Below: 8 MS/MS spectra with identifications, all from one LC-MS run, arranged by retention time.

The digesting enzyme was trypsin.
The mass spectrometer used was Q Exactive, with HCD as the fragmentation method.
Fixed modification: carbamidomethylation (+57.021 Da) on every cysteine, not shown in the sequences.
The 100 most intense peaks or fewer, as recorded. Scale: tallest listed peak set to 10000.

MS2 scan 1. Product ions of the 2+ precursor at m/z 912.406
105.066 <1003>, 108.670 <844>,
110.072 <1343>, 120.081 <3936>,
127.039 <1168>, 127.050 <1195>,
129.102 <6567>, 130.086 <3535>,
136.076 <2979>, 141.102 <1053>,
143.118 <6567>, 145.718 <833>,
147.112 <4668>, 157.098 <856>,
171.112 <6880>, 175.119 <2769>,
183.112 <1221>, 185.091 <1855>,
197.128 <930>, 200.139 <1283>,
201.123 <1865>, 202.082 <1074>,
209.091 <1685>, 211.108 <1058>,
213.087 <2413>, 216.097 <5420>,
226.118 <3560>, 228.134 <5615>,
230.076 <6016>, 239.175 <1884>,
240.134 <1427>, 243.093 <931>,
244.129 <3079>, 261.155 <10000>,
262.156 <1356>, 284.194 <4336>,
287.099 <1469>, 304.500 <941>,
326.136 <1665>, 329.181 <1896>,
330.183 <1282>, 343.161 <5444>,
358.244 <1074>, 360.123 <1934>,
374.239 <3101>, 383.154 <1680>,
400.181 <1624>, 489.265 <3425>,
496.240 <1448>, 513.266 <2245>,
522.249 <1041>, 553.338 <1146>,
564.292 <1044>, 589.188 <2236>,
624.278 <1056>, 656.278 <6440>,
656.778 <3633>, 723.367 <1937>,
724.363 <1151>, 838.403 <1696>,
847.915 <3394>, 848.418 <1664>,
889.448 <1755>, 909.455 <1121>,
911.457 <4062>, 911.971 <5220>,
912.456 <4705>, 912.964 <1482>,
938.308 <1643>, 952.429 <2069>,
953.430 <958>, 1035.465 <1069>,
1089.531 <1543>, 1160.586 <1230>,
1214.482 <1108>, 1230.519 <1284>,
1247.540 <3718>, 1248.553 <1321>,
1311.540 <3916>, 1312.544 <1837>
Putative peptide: GLINDPDM[Oxidation]NDSFDINK
Confidence: 99%
Elemental formula: C76H118N20O30S
Labelled peaks: Imm-F = 120.081, y(1)-H2O = 129.102, y(1)-NH3 = 130.086, a(2) = 143.118, y(1) = 147.112, b(2) = 171.112, int DP-CO = 185.091, int IN-CO = 200.139, int ND-CO = 202.082, int DP = 213.087, int IN = 228.134, int ND = 230.076, y(2)-NH3 = 244.129, y(2) = 261.155, y(2)+i = 262.156, b(3) = 284.194, int IND = 343.161, int PDM[Oxidation] = 360.123, y(3) = 374.239, y(4) = 489.265, b(5)-NH3 = 496.240, b(5) = 513.266, int PDM[Oxidation]ND = 589.188, y(11)-CH4SO^2 = 624.278, y(11)^2 = 656.278, y(11)^2+i = 656.778, y(6) = 723.367, y(7) = 838.403, y(8) = 952.429, y(8)+i = 953.430, y(9)-CH4SO = 1035.465, y(10) = 1214.482, y(11) = 1311.540, y(11)+i = 1312.544

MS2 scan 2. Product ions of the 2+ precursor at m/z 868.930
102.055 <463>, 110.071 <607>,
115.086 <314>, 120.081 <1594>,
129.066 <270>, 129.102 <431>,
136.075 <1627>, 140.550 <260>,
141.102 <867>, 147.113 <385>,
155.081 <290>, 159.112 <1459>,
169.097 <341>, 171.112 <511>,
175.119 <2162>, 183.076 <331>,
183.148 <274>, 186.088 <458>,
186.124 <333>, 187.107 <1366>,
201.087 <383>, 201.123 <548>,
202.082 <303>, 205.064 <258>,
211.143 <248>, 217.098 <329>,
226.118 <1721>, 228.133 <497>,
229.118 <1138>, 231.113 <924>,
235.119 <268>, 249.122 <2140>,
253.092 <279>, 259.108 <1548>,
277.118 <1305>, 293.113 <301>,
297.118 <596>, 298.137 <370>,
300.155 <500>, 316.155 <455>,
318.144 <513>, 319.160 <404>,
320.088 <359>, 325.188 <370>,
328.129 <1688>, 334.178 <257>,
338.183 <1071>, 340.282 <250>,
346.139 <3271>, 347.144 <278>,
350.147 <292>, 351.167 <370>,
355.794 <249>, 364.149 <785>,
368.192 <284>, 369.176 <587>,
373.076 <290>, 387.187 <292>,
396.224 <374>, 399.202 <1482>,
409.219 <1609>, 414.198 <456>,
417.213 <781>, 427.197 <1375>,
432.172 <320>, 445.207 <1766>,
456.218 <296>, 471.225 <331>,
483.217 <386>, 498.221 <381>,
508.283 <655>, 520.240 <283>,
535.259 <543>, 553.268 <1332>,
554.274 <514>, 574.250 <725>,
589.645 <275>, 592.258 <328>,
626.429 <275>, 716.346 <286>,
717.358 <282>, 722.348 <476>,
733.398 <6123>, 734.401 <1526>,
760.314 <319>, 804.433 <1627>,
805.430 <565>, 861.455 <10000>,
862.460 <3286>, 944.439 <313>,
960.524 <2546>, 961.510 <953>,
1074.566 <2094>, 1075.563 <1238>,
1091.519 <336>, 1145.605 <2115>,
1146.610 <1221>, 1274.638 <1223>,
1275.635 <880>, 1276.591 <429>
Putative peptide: EFSVEANVGAPQVAYR
Confidence: 99%
Elemental formula: C77H117N21O25
Labelled peaks: a(1) = 102.055, Imm-F = 120.081, int GA = 129.066, Imm-Y = 136.075, int AP-CO = 141.102, int SV-CO = 159.112, int AP = 169.097, int VA = 171.112, y(1) = 175.119, int EA-H2O = 183.076, int AN = 186.088, int SV = 187.107, int EA = 201.087, int VE-CO = 201.123, int PQ = 226.118, int QV = 228.133, int VE = 229.118, a(2) = 249.122, b(2)-H2O = 259.108, b(2) = 277.118, int VEA = 300.155, int PQV = 325.188, y(2) = 338.183, b(3)-H2O = 346.139, b(3)-H2O+i = 347.144, b(3) = 364.149, int SVEA = 387.187, int APQV = 396.224, y(3) = 409.219, int VEAN = 414.198, b(4)-H2O = 445.207, y(4) = 508.283, b(5)-H2O = 574.250, b(5) = 592.258, y(6) = 733.398, y(6)+i = 734.401, b(7)-NH3 = 760.314, y(7) = 804.433, y(7)+i = 805.430, y(8) = 861.455, y(8)+i = 862.460, y(9) = 960.524, y(10) = 1074.566, y(10)+i = 1075.563, y(11) = 1145.605, y(11)+i = 1146.610, y(12) = 1274.638, y(12)+i = 1275.635

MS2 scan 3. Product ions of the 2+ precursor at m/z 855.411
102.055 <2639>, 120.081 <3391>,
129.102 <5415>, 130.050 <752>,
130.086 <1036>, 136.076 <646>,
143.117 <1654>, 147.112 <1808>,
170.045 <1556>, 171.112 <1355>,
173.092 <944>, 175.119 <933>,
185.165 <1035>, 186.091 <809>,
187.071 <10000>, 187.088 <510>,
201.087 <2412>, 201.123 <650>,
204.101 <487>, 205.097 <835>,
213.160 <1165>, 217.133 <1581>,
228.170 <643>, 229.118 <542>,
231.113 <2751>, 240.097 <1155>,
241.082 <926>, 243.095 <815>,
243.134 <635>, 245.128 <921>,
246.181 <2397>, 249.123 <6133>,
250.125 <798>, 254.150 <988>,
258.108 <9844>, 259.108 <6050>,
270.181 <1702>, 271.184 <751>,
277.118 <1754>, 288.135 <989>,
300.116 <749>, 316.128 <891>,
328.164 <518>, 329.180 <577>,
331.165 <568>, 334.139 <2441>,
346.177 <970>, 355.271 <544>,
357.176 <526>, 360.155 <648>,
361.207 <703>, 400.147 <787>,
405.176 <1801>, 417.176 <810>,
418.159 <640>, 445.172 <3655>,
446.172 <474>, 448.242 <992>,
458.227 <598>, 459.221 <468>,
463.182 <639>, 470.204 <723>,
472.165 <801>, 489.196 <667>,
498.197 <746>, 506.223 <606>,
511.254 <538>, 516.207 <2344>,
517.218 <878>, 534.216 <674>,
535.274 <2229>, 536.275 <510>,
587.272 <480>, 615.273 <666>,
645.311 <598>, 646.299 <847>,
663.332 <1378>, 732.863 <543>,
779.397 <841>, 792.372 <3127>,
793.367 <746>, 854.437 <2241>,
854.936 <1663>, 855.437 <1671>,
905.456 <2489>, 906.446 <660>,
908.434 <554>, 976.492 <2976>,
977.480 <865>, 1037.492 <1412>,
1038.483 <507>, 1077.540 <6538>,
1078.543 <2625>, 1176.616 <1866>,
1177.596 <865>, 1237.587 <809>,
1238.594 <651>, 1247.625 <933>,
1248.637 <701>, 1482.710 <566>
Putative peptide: EFGEAVTALEQSSDVK
Confidence: 99%
Elemental formula: C73H116N18O29
Labelled peaks: a(1) = 102.055, Imm-F = 120.081, y(1)-H2O = 129.102, y(1)-NH3 = 130.086, int AV-CO = 143.117, y(1) = 147.112, int AV = 171.112, int TA = 173.092, int GE = 187.071, int EA = 201.087, int VT = 201.123, int FG = 205.097, y(2)-H2O = 228.170, int EQ-H2O = 240.097, int LE = 243.134, y(2) = 246.181, a(2) = 249.123, a(2)+i = 250.125, int EQ = 258.108, b(2)-H2O = 259.108, b(2) = 277.118, b(3)-H2O = 316.128, b(3) = 334.139, int GEAV = 357.176, y(3) = 361.207, int FGEA = 405.176, int QSSD = 418.159, b(4)-H2O = 445.172, b(4)-H2O+i = 446.172, y(4) = 448.242, int LEQS = 458.227, b(4) = 463.182, a(5) = 506.223, b(5)-H2O = 516.207, b(5) = 534.216, y(5) = 535.274, y(5)+i = 536.275, b(6)-H2O = 615.273, y(6)-NH3 = 646.299, y(6) = 663.332, y(7) = 792.372, y(8) = 905.456, y(9) = 976.492, y(10) = 1077.540, y(10)+i = 1078.543, y(11) = 1176.616

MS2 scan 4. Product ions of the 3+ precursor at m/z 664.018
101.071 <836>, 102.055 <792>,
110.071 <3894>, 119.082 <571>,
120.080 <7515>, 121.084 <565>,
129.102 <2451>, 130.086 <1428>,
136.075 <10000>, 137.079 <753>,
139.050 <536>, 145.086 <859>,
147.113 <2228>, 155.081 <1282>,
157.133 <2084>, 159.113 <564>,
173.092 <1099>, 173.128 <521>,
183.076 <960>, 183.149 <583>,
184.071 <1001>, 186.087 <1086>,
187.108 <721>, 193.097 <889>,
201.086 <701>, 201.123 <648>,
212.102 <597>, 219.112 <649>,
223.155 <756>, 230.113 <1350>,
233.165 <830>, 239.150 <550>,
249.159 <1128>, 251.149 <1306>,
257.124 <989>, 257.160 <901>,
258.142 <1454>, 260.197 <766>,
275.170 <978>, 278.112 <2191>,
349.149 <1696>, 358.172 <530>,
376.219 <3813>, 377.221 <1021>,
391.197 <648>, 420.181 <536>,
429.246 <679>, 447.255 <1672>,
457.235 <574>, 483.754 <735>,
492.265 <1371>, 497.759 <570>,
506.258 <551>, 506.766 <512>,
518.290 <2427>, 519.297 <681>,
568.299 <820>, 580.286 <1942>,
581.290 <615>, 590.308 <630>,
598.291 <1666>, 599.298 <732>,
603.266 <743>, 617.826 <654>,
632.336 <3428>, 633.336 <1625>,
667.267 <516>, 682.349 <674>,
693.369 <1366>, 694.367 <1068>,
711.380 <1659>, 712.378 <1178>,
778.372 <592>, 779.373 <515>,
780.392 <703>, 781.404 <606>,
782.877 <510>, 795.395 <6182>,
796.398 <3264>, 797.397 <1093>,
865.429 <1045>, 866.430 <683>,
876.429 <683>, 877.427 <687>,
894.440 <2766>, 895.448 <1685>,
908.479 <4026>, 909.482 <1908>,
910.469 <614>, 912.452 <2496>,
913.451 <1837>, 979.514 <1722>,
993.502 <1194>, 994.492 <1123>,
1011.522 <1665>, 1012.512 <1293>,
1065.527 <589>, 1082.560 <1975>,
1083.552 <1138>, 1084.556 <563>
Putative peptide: EAFLHISNVAIYNAATQK
Confidence: 99%
Elemental formula: C90H140N24O27
Labelled peaks: Imm-Q = 101.071, a(1) = 102.055, Imm-H = 110.071, Imm-F = 120.080, Imm-F+i = 121.084, y(1)-H2O = 129.102, y(1)-NH3 = 130.086, Imm-Y = 136.075, Imm-Y+i = 137.079, y(1) = 147.113, a(2) = 173.092, int IS-CO = 173.128, b(2)-H2O = 183.076, int NA = 186.087, b(2) = 201.086, int IS = 201.123, int TQ-H2O = 212.102, int AF = 219.112, int LH-CO = 223.155, int TQ = 230.113, int LH = 251.149, int NAA = 257.124, y(2)-H2O = 257.160, y(2)-NH3 = 258.142, y(2) = 275.170, int YN = 278.112, int YNA = 349.149, int NAAT = 358.172, y(3) = 376.219, y(3)+i = 377.221, int IYN = 391.197, y(4)-H2O = 429.246, y(4) = 447.255, b(9)^2 = 506.258, y(5) = 518.290, y(5)+i = 519.297, b(5)-H2O = 580.286, b(5)-H2O+i = 581.290, b(5) = 598.291, b(5)+i = 599.298, y(6) = 632.336, y(6)+i = 633.336, b(6)-H2O = 693.369, b(6)-H2O+i = 694.367, b(6) = 711.380, b(6)+i = 712.378, y(7)-NH3 = 778.372, y(7)-NH3+i = 779.373, b(7)-H2O = 780.392, y(7) = 795.395, y(7)+i = 796.398, y(7)+2i = 797.397, b(8)-H2O = 894.440, b(8)-H2O+i = 895.448, y(8) = 908.479, y(8)+i = 909.482, b(8) = 912.452, b(8)+i = 913.451, y(9) = 979.514, b(9)-H2O = 993.502, b(9)-NH3 = 994.492, b(9) = 1011.522, b(10)-NH3 = 1065.527, b(10) = 1082.560

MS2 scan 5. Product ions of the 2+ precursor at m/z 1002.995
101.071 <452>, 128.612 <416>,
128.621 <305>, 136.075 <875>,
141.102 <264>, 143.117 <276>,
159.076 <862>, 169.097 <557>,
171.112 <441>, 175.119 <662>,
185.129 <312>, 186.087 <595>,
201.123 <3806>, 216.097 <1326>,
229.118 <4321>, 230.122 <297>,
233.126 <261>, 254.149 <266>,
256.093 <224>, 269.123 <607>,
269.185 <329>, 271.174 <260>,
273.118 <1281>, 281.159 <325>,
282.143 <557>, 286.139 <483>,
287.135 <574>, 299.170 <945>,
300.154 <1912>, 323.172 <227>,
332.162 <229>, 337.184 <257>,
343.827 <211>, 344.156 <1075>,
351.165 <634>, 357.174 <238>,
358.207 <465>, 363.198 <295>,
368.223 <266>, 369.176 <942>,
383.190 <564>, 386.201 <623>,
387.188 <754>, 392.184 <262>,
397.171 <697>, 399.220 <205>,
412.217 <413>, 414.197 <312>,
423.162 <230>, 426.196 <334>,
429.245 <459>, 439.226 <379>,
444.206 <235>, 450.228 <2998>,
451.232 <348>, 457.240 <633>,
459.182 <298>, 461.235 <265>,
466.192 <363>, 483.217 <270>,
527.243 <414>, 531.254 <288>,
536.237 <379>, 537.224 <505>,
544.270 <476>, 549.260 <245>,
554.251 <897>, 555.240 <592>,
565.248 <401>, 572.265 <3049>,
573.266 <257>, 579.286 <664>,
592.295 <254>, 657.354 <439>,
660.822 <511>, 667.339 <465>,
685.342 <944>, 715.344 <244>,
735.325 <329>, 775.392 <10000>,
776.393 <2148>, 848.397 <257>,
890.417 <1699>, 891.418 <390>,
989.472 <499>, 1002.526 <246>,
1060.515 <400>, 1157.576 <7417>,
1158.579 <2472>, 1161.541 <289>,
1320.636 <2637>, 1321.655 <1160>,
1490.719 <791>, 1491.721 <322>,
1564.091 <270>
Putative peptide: DIASQGIYPAVDPLDSTSR
Confidence: 98%
Elemental formula: C86H137N23O32
Labelled peaks: Imm-Q = 101.071, Imm-Y = 136.075, int PA-CO = 141.102, int GI-CO = 143.117, int AS = 159.076, int PA = 169.097, int GI = 171.112, y(1) = 175.119, int IA = 185.129, int QG = 186.087, a(2) = 201.123, int SQ = 216.097, b(2) = 229.118, b(2)+i = 230.122, int ASQ-H2O = 269.123, int SQG = 273.118, b(3)-H2O = 282.143, int AVD = 286.139, int ASQ = 287.135, int QGI = 299.170, b(3) = 300.154, int YPA = 332.162, int ASQG = 344.156, y(3) = 363.198, b(4)-H2O = 369.176, int PAVD = 383.190, int SQGI = 386.201, b(4) = 387.188, y(4) = 450.228, y(4)+i = 451.232, a(6) = 544.270, b(6)-H2O = 554.251, b(6)-NH3 = 555.240, y(5) = 565.248, b(6) = 572.265, b(6)+i = 573.266, y(11)^2 = 579.286, a(7) = 657.354, y(12)^2 = 660.822, b(7)-H2O = 667.339, b(7) = 685.342, y(7) = 775.392, y(7)+i = 776.393, y(8) = 890.417, y(8)+i = 891.418, y(10) = 1060.515, y(11) = 1157.576, y(11)+i = 1158.579, y(12) = 1320.636

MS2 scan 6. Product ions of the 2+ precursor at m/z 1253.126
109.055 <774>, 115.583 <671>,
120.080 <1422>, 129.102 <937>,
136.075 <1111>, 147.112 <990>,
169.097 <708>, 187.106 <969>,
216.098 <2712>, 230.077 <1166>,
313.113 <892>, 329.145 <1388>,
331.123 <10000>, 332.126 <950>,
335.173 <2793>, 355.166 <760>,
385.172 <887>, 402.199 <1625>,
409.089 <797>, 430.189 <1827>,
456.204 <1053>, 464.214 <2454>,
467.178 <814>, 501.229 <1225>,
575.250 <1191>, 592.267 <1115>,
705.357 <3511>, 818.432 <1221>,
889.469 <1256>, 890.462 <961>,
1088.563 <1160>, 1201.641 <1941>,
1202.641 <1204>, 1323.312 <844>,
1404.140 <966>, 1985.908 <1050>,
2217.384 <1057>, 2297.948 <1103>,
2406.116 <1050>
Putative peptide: TNDVAGDGTTTATVLAQAILQEGMK
Confidence: 99%
Elemental formula: C104H177N29O40S
Labelled peaks: y(1)-H2O = 129.102, y(1) = 147.112, b(2) = 216.098, int ND = 230.077, b(3)-H2O = 313.113, int NDV = 329.145, b(3) = 331.123, b(3)+i = 332.126, y(3) = 335.173, b(4) = 430.189, y(4) = 464.214, b(5) = 501.229, y(5)-NH3 = 575.250, y(5) = 592.267, y(6) = 705.357, y(7) = 818.432, y(8) = 889.469, y(10) = 1088.563, y(11) = 1201.641, y(11)+i = 1202.641

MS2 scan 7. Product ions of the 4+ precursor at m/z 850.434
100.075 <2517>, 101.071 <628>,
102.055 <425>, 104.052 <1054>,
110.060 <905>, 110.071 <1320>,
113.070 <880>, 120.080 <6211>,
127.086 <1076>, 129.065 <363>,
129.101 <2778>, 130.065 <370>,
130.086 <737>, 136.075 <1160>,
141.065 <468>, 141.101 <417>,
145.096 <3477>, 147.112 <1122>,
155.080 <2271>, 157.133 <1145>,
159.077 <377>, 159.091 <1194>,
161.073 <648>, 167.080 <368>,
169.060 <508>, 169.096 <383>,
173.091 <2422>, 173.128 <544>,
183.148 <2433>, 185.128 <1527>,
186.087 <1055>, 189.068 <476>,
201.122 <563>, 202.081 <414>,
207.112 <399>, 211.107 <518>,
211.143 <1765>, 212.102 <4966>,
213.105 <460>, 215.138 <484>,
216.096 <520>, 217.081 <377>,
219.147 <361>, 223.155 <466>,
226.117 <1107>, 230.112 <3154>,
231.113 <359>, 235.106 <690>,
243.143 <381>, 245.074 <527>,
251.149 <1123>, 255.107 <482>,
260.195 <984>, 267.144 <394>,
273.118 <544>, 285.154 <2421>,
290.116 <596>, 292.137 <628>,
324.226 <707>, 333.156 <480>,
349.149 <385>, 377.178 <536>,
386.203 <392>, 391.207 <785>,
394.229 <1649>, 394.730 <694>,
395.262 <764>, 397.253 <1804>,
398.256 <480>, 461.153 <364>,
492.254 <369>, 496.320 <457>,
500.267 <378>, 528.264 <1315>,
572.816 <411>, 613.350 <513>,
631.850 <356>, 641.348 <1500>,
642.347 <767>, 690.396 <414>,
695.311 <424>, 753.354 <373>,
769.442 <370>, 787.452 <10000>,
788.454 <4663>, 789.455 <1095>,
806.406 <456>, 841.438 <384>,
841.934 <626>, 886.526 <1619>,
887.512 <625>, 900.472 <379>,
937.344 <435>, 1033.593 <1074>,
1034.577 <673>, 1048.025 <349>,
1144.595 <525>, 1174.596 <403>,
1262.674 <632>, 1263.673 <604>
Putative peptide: ATGMTDEDFNKPIIAIANSFTQFVPGHVHLK
Confidence: 90%
Elemental formula: C154H236N40O45S
Labelled peaks: Imm-Q = 101.071, Imm-E = 102.055, Imm-M = 104.052, Imm-H = 110.071, Imm-F = 120.080, y(1)-H2O = 129.101, y(1)-NH3 = 130.086, int TG-H2O = 141.065, a(2) = 145.096, y(1) = 147.112, b(2)-H2O = 155.080, int IA-CO = 157.133, int TG = 159.077, int GM-CO = 161.073, b(2) = 173.091, int PI-CO = 183.148, int IA = 185.128, int AN = 186.087, int GM = 189.068, int NS = 202.081, int SF-CO = 207.112, int PI = 211.143, b(3)-H2O = 212.102, b(3)-H2O+i = 213.105, int TD = 217.081, int HL-CO = 223.155, b(3) = 230.112, b(3)+i = 231.113, int SF = 235.106, int NK = 243.143, int DE = 245.074, int HL = 251.149, int ANS-H2O = 255.107, y(2) = 260.195, int ANS = 273.118, int TGM = 290.116, int PGH = 292.137, int PII = 324.226, int NSF = 349.149, int FTQ = 377.178, int IANS = 386.203, int VPGH = 391.207, y(7)^2 = 394.229, y(7)^2+i = 394.730, int PIIA = 395.262, y(3) = 397.253, y(3)+i = 398.256, y(4) = 496.320, int PGHVH = 528.264, y(10)-NH3^2 = 572.816, y(11)^2 = 631.850, int PGHVHL = 641.348, int PGHVHL+i = 642.347, y(6) = 690.396, y(7) = 787.452, y(7)+i = 788.454, y(7)+2i = 789.455, y(15)^2 = 841.438, y(15)^2+i = 841.934, y(8) = 886.526, y(9) = 1033.593

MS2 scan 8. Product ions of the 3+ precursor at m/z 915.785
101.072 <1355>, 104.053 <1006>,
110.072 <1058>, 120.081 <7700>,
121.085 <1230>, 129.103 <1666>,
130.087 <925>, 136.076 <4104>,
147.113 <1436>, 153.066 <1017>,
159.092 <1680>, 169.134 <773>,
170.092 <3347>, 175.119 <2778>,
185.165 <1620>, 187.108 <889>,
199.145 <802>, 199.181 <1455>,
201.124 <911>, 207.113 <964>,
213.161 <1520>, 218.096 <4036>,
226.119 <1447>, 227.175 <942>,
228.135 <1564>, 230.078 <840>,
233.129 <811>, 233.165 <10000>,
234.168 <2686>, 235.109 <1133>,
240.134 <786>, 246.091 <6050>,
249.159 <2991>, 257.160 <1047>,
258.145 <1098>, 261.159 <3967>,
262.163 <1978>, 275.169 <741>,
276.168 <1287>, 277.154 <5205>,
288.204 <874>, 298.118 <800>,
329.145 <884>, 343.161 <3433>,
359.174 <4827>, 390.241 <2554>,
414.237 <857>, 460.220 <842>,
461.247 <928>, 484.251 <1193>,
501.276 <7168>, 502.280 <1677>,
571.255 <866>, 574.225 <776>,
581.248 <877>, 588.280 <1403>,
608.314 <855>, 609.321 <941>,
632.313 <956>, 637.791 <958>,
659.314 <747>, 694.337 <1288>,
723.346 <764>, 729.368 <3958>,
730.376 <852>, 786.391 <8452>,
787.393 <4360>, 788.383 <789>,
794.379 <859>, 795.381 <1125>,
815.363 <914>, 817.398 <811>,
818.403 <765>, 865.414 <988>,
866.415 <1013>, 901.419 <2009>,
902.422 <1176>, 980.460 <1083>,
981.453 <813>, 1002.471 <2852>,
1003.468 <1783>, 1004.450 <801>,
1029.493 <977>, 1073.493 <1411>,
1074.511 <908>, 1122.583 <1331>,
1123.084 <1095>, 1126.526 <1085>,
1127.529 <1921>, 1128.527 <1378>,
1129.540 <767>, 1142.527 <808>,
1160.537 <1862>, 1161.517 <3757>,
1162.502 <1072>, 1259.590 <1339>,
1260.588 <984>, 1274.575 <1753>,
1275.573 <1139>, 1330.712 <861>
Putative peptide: NMITGAAQMDGAILVVSATDGPMPQTR
Confidence: 99%
Elemental formula: C114H193N33O39S3
Labelled peaks: Imm-Q = 101.072, Imm-M = 104.053, y(1) = 175.119, a(2) = 218.096, int VSA-H2O = 240.134, b(2) = 246.091, int VSA = 258.145, y(2) = 276.168, b(3) = 359.174, b(4) = 460.220, y(4)-NH3 = 484.251, y(4) = 501.276, y(4)+i = 502.280, b(6)-NH3 = 571.255, b(6) = 588.280, y(5) = 632.313, b(7) = 659.314, y(6) = 729.368, y(6)+i = 730.376, y(7) = 786.391, y(7)+i = 787.393, y(8) = 901.419, y(8)+i = 902.422, y(9) = 1002.471, y(9)+i = 1003.468, y(10) = 1073.493, y(11)-H2O = 1142.527, y(11) = 1160.537, b(12) = 1161.517, y(12) = 1259.590, y(12)+i = 1260.588, b(13) = 1274.575, b(13)+i = 1275.573